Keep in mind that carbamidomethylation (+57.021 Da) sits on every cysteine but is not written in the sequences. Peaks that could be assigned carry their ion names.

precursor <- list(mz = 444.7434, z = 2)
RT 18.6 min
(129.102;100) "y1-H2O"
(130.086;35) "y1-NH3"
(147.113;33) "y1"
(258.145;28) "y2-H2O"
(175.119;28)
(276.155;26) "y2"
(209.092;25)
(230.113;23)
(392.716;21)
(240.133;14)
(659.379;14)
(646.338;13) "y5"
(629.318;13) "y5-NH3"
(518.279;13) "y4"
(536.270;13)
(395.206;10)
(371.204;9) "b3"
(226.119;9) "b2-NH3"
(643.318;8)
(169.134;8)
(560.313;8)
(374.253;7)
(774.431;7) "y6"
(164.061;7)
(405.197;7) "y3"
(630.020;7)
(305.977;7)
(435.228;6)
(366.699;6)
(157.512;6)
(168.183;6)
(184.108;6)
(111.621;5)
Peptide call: NKQLEEK
Match confidence: confident, 99%
Runners-up: n/a
Neutral mass: 887.472 Da

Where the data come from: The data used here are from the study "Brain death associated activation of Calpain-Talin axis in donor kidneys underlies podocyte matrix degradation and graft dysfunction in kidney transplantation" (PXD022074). Material from Homo sapiens was analysed. The sample: run type: fraction series; material: kidney cortex biopsy, pooled; fraction: gel slice 06. The sample was digested using trypsin. Instrument | Q Exactive HF.